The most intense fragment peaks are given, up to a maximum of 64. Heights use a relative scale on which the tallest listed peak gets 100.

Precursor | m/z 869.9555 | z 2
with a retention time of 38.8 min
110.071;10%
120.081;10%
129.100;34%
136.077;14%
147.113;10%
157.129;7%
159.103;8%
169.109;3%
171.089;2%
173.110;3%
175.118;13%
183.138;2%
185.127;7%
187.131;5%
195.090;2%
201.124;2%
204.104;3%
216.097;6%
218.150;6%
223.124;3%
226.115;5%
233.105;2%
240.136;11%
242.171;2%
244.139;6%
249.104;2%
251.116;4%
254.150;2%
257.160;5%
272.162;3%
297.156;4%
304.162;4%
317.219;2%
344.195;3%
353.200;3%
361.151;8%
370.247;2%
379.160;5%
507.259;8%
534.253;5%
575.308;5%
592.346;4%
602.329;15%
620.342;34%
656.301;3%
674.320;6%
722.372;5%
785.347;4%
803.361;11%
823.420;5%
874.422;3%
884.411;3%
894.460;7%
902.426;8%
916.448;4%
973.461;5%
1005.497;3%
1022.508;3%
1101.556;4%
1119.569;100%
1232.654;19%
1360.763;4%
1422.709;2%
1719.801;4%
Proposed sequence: YSQKLPQATFEEVAK (confidence 0.99)
Molecular formula: C79H123N19O25
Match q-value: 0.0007
Termini: one end was not made by the enzyme
Order not shown by the fragments: Y1-Q3
Peaks accounted for:
147.113  y1 +K
218.150  y2 +A
317.219  y3 +V
575.308  y5 +EE
722.372  y6 +F
823.420  y7 +T
894.460  y8 +A
1022.508  y9 +Q
1119.569  y10 +P
1232.654  y11 +L
1360.763  y12 +K
379.160  b3 +YSQ
507.259  b4 +K
620.342  b5 +L
201.124  y2-NH3
1005.497  y9-NH3
1101.556  y10-H2O
361.151  b3-H2O
602.329  b5-H2O
592.346  a5
216.097  internal-SQ
257.160  internal-QK
297.156  internal-PQA
344.195  internal-SQK
370.247  internal-QKL
120.081  imm F
136.077  imm Y

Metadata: Taxonomy: Acipenser baerii. Recorded for this sample: material: seminal plasma; treatment: LH-RH injection. The digest was prepared with trypsin. Instrument: Orbitrap Exploris 480.